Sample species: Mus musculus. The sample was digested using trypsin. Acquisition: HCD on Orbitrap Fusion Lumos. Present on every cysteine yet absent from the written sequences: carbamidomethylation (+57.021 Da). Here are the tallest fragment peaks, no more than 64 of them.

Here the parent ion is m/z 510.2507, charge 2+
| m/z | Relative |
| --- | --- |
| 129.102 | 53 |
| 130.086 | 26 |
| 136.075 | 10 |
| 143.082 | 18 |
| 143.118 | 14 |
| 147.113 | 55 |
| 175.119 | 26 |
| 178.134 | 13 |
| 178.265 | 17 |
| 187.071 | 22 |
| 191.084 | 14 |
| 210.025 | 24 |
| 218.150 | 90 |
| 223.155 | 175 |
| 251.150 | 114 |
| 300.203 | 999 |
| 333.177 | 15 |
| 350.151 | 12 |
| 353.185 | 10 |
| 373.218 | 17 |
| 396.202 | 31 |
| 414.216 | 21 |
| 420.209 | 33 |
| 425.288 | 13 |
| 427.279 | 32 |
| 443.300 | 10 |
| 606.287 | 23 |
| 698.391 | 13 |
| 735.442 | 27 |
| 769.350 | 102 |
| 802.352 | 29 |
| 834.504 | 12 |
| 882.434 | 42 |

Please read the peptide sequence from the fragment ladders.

The uncharged mass of the precursor at m/z 510.2507 (2+) is 1018.487 Da.

Here is the y series, read from the C-terminus and starting from water plus a proton (19.018):
y1 147.113: +128.095 = K
y2 218.150: +71.037 = A
y3 333.177: +115.027 = D
y4 420.209: +87.032 = S
y5 606.287: +186.078 = W
y6 769.350: +163.063 = Y
y7 882.434: +113.084 = L/I
Subtract the last y ion from the whole peptide (MH+): 137.06 = H

From the N-terminus, the b series, with one proton (1.007) as its origin:
b2 251.150: +250.143 = a gap, perhaps H + L/I
b3 414.216: +163.066 = Y
b ion 802.352: +388.136 = an unassigned stretch
What remains between the final b ion and the whole peptide (MH+, less water)? 199.13 = a gap, perhaps A + K

We match the spectrum to HIYWSDAK, calculated mass 1018.487 Da. These steps cannot tell L from I.

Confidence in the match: almost certain
Matched peaks: 223.155 = a2 | 251.150 = b2 | 769.350 = y6 | 218.150 = y2 | 147.113 = y1 | 129.102 = y1-18 | 882.434 = y7 | 420.209 = y4 | 396.202 = b3-18 | 802.352 = b6 | 130.086 = y1-17 | 606.287 = y5 | 414.216 = b3 | 333.177 = y3 | 136.075 = immonium Y